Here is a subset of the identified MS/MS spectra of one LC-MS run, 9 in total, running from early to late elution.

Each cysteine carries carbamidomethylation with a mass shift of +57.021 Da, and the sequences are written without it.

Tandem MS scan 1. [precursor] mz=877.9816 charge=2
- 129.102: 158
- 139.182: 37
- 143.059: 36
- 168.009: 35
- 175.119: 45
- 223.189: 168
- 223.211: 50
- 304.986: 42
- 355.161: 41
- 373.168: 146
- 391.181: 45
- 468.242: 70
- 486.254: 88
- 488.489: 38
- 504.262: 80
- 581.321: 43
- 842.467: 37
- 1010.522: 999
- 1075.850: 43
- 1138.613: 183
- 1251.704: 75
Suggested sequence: TTSTLLKPAPSGLPSER [probable, 90%]
Modifications: none; Precursor mass error: -5.0 ppm; Backbone bonds with an ion: 5 of 16
Ion assignments: 175.119 y1, 1010.522 y10, 1138.613 y11, 1251.704 y12, 391.181 b4, 504.262 b5, 373.168 b4-H2O, 486.254 b5-H2O

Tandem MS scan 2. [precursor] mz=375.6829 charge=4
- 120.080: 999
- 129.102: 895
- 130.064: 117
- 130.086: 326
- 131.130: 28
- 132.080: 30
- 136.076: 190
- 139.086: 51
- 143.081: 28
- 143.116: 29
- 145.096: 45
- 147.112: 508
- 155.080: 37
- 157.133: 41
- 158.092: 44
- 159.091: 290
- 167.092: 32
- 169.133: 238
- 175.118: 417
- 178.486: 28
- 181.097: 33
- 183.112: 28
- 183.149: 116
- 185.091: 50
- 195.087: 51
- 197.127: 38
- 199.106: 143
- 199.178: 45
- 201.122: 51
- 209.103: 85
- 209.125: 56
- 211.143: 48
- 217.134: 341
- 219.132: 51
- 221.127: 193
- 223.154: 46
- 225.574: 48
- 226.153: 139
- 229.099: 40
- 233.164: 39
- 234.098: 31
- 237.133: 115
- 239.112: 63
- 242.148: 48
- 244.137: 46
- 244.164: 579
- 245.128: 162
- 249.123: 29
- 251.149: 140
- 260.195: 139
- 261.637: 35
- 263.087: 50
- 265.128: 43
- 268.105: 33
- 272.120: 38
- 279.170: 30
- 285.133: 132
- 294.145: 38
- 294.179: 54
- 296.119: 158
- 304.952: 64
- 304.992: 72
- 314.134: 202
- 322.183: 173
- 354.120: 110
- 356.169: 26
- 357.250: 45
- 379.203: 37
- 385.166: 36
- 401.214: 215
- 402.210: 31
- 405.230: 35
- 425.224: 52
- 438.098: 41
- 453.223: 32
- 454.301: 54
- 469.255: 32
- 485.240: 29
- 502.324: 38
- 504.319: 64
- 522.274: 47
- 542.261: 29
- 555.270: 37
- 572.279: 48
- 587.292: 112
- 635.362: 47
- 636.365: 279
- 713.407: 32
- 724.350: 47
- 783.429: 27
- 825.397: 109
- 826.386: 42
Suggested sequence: AATFFHTHWPER [secure, 99%]
Modifications: none; Precursor mass error: -5.4 ppm; Backbone bonds with an ion: 7 of 11
Ion assignments: 175.118 y1, 401.214 y3, 587.292 y4, 724.350 y5, 825.397 y6, 555.270 y8²⁺, 453.223 y10³⁺, 143.081 b2, 158.092 y1-NH3, 120.080 immonium F, 159.091 immonium W

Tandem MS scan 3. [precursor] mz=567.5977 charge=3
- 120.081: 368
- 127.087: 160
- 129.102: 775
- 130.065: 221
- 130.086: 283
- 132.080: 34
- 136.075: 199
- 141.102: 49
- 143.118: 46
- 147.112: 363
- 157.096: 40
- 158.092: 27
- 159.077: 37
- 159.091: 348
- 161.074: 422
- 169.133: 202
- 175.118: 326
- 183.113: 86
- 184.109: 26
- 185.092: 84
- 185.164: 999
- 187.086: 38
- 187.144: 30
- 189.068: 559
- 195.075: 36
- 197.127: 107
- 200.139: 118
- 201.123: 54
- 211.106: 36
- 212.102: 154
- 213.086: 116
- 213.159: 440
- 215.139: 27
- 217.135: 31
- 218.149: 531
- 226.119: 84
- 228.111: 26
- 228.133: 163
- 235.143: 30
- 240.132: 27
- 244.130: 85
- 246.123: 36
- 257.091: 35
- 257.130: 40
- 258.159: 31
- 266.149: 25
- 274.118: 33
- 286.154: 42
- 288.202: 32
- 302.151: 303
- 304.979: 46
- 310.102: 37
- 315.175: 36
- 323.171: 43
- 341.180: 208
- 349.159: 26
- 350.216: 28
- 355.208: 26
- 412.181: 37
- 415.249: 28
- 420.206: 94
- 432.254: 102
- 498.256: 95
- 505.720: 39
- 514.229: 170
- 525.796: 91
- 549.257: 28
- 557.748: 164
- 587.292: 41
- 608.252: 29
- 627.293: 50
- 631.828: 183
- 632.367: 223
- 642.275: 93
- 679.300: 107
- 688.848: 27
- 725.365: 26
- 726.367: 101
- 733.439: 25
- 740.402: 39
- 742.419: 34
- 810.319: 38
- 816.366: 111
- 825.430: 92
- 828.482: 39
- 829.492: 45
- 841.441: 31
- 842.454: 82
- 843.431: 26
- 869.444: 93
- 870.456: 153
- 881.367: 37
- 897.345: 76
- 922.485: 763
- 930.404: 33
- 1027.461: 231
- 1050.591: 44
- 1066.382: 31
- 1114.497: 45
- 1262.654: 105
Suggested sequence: GMLVWSPNHCVSDAK [secure, 99%]
Modifications: only the fixed ones; Precursor mass error: -5.7 ppm; Backbone bonds with an ion: 10 of 14
Ion assignments: 147.112 y1, 218.149 y2, 420.206 y4, 679.300 y6, 816.366 y7, 930.404 y8, 1027.461 y9, 514.229 y9²⁺, 1114.497 y10, 557.748 y10²⁺, 189.068 b2, 302.151 b3, 587.292 b5, 129.102 y1-H2O, 130.086 y1-NH3, 200.139 y2-H2O, 201.123 y2-NH3, 505.720 y9-NH3²⁺, 642.275 y11-NH3²⁺, 161.074 a2, 349.159 int(PNH), 159.091 immonium W
Probable co-eluting peptide: IVLNPDKPVVEWHR, 3+, precursor 567.98. Ions: 175.118 y1, 213.159 b2, 498.256 y3, 627.293 y4, 726.367 y5, 825.430 y6, 922.485 y7, 1262.654 y10

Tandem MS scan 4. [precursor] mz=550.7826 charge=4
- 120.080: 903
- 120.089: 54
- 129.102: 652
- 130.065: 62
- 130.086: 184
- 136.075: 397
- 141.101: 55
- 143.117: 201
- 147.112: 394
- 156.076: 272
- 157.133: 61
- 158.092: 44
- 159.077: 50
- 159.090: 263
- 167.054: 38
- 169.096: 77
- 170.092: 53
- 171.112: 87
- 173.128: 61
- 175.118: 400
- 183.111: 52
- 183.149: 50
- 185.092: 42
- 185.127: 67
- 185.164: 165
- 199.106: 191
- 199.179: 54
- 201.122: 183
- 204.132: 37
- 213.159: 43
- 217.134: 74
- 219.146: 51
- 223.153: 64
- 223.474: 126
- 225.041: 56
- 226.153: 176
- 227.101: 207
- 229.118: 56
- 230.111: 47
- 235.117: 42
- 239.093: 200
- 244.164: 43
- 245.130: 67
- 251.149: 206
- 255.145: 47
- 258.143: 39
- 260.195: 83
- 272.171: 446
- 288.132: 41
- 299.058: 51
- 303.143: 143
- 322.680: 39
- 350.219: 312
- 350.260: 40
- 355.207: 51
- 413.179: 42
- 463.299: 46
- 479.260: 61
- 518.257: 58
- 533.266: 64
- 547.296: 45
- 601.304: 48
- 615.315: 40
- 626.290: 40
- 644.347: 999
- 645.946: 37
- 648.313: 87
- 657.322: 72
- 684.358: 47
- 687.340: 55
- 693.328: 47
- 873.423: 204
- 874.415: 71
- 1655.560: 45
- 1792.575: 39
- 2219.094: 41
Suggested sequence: KPEYPKPDTQQMIPFQPR [probable, 90%]
Modifications: none; Precursor mass error: -6.1 ppm; Backbone bonds with an ion: 7 of 17
Ion assignments: 175.118 y1, 272.171 y2, 547.296 y4, 644.347 y5, 322.680 y5²⁺, 226.153 b2, 518.257 b4, 615.315 b5, 158.092 y1-NH3, 255.145 y2-NH3, 169.096 b3-H2O²⁺, 648.313 b11-NH3²⁺, 120.080 immonium F, 136.075 immonium Y

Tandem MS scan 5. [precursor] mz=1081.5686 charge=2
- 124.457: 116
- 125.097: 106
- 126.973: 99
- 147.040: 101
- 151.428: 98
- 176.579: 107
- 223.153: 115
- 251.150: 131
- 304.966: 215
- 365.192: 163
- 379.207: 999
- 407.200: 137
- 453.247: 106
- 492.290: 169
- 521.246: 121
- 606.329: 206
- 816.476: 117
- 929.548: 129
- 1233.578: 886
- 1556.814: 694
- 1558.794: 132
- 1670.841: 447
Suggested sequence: LQHINPLLPTCLNKEESR [probable, 90%]
Modifications: only the fixed ones; Precursor mass error: -4.0 ppm; Backbone bonds with an ion: 5 of 17
Ion assignments: 1233.578 y10, 1556.814 y13, 1670.841 y14, 379.207 b3, 492.290 b4, 606.329 b5, 816.476 b7, 929.548 b8, 223.153 int(HI-CO), 251.150 int(HI), 365.192 int(HIN)

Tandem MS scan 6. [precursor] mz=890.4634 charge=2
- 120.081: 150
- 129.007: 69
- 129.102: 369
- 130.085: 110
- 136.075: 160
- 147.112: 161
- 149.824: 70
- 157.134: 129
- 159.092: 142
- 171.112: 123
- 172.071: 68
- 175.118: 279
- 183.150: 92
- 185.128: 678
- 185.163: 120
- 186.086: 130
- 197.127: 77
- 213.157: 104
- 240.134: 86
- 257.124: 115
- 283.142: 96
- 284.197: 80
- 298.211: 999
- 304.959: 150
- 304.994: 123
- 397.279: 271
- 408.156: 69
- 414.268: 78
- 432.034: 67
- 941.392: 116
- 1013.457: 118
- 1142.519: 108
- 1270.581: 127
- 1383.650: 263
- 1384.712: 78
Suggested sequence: ALLVLQESSNQTFAMK [probable, 90%]
Modifications: none; Precursor mass error: -6.4 ppm; Backbone bonds with an ion: 5 of 15
Ion assignments: 147.112 y1, 1142.519 y10, 1383.650 y12, 185.128 b2, 298.211 b3, 397.279 b4, 129.102 y1-H2O, 130.085 y1-NH3, 157.134 a2, 185.163 int(LV-CO), 213.157 int(LV), 120.081 immonium F

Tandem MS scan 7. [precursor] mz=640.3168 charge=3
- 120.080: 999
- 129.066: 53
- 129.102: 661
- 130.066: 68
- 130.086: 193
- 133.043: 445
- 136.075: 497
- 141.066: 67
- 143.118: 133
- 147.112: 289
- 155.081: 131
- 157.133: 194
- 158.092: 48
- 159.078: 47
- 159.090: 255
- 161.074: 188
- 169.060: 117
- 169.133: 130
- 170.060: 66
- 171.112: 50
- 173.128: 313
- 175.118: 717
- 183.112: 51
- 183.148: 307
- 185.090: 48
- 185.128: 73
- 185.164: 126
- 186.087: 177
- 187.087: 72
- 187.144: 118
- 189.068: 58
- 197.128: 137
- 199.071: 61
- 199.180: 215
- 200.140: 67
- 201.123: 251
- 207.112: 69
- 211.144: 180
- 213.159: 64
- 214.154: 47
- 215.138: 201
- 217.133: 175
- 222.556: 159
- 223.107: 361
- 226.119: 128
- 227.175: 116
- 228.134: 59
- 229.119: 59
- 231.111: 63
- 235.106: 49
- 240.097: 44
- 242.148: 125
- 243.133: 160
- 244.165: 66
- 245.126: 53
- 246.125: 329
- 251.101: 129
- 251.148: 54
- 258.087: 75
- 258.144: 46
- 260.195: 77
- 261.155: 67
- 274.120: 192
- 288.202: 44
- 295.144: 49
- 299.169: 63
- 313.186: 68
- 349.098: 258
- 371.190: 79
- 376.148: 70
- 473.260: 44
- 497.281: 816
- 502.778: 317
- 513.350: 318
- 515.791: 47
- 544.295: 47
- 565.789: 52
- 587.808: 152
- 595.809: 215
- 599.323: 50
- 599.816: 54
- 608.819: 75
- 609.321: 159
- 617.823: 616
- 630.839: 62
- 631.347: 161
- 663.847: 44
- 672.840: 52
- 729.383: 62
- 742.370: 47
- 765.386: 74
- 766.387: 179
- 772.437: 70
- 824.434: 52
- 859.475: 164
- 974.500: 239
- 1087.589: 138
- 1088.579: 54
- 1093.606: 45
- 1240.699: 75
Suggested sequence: GMCLLEQIDSFKPPQR [secure, 99%]
Modifications: only the fixed ones; Precursor mass error: -8.1 ppm; Backbone bonds with an ion: 11 of 15
Ion assignments: 175.118 y1, 497.281 y4, 313.186 y5²⁺, 772.437 y6, 859.475 y7, 974.500 y8, 1087.589 y9, 544.295 y9²⁺, 672.840 y11²⁺, 729.383 y12²⁺, 189.068 b2, 349.098 b3, 158.092 y1-NH3, 599.323 y10-H2O²⁺, 599.816 y10-NH3²⁺, 663.847 y11-H2O²⁺, 161.074 a2, 371.190 int(LEQ), 120.080 immonium F, 133.043 immonium C(cam)

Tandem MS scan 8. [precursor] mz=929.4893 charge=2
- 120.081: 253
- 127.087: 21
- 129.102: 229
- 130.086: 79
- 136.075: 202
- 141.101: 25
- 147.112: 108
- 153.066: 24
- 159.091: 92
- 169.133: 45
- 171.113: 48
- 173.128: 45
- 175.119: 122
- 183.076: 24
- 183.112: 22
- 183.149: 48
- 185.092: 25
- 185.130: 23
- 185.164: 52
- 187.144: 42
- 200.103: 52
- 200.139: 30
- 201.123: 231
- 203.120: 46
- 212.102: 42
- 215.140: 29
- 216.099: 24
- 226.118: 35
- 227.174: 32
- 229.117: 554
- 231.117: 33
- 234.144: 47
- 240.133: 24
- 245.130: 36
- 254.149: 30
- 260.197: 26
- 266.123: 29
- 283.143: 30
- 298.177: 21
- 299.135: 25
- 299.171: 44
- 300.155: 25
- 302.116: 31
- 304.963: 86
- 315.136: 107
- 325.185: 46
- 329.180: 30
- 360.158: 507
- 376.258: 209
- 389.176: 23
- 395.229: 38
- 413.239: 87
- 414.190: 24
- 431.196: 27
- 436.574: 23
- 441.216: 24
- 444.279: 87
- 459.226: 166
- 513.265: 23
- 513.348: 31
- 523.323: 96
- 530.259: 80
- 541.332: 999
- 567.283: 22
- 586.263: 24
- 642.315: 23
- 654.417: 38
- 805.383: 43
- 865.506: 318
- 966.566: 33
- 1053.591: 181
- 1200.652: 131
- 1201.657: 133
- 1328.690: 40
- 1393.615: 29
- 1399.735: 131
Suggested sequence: DLMVAQFSTPNLPPSLK [secure, 99%]
Modifications: none; Precursor mass error: -3.5 ppm; Backbone bonds with an ion: 13 of 16
Ion assignments: 147.112 y1, 260.197 y2, 444.279 y4, 541.332 y5, 654.417 y6, 865.506 y8, 966.566 y9, 1053.591 y10, 1200.652 y11, 1399.735 y13, 229.117 b2, 360.158 b3, 459.226 b4, 530.259 b5, 805.383 b7, 129.102 y1-H2O, 130.086 y1-NH3, 523.323 y5-H2O, 441.216 b4-H2O, 201.123 a2, 171.113 int(VA), 185.092 int(PS), 200.103 int(AQ), 203.120 int(MV-CO), 212.102 int(PN), 231.117 int(MV), 245.130 int(LM), 298.177 int(PSL), 299.171 int(VAQ), 325.185 int(PNL), 395.229 int(LPPS), 120.081 immonium F, 1201.657 y11 M+1

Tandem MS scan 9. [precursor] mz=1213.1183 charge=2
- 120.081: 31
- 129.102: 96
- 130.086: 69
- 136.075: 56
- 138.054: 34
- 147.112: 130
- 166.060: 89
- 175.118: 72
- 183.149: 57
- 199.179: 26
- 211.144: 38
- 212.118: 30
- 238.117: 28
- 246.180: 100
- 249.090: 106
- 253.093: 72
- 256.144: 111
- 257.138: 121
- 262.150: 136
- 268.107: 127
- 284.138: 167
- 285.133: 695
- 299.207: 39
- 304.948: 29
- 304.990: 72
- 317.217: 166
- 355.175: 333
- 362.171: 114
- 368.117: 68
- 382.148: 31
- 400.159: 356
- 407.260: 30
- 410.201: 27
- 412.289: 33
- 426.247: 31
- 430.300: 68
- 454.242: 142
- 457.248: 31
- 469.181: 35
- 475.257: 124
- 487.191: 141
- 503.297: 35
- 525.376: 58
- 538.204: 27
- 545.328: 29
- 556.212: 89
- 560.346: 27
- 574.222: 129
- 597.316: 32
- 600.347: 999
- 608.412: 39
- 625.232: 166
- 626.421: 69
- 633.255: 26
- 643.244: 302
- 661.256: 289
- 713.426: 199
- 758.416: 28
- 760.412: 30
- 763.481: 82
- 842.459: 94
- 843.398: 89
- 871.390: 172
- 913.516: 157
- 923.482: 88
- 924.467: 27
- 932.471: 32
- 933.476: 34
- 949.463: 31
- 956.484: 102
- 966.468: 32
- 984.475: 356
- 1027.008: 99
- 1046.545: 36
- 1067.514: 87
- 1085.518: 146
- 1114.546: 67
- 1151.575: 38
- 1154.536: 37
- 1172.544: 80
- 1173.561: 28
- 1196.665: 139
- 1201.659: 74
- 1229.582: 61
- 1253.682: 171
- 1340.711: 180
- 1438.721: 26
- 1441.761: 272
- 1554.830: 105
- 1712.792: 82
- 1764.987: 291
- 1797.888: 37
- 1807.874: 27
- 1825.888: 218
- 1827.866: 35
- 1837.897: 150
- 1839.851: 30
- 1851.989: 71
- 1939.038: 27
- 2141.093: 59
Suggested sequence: FHDSSSPLLTSGPSVAELPWAVK [secure, 99%]
Modifications: none; Precursor mass error: -4.3 ppm; Backbone bonds with an ion: 17 of 22
Ion assignments: 147.112 y1, 246.180 y2, 317.217 y3, 503.297 y4, 600.347 y5, 713.426 y6, 913.516 y8, 1196.665 y11, 1253.682 y12, 1340.711 y13, 1441.761 y14, 1554.830 y15, 1764.987 y17, 1851.989 y18, 1939.038 y19, 2141.093 y21, 285.133 b2, 400.159 b3, 487.191 b4, 574.222 b5, 661.256 b6, 871.390 b8, 984.475 b9, 1085.518 b10, 1172.544 b11, 1229.582 b12, 1712.792 b17, 1825.888 b18, 129.102 y1-H2O, 130.086 y1-NH3, 299.207 y3-H2O, 382.148 b3-H2O, 469.181 b4-H2O, 556.212 b5-H2O, 643.244 b6-H2O, 966.468 b9-H2O, 1067.514 b10-H2O, 1154.536 b11-H2O, 1807.874 b18-H2O, 257.138 a2, 633.255 a6, 843.398 a8, 956.484 a9, 1797.888 a18, 183.149 int(PL-CO), 211.144 int(PL), 253.093 int(HD), 256.144 int(PW-CO), 284.138 int(PW), 355.175 int(PWA), 454.242 int(PWAV), 120.081 immonium F

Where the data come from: The sample originates from Mus musculus. Conditions of this sample: material: male germ cells; fraction: fraction 4. Cleavage enzyme: trypsin. Instrument and fragmentation method: Q Exactive HF, HCD.